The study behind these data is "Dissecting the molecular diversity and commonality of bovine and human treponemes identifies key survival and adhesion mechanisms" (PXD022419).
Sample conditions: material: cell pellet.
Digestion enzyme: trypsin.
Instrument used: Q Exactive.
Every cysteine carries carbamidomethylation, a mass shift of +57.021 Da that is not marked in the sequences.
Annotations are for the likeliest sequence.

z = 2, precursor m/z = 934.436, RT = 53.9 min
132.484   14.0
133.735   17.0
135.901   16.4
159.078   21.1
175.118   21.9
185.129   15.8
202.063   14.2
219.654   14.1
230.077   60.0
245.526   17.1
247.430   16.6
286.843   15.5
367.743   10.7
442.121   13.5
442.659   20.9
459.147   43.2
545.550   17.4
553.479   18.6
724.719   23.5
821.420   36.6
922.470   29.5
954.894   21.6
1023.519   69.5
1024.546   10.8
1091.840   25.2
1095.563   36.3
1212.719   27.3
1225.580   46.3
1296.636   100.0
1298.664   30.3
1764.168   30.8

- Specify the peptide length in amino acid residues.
  Its length is 17 residues.

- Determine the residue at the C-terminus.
  Arginine, written R.

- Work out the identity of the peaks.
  {"y12": 1296.636, "y9": 1023.519, "b2": 230.077, "y11": 1225.580, "b4": 459.147, "y7": 821.420, "y8": 922.470, "y1": 175.118, "int. TG": 159.078, "int. IA": 185.129, "b4-NH3": 442.121}

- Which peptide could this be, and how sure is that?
  DNNDIAMATTGLYQQGR
Estimated probability: 0.99

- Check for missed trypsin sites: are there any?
  No, none.

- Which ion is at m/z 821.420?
  m/z: 821.420 | Ion: y7 | Description: the last 7 residues (GLYQQGR), charge 1+

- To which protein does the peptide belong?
  ABC transporter substrate-binding protein (FUT82_02930, A0AAE6IRP3, Treponema phagedenis), residues 266 to 282; it is shared, with other genes numbering 1.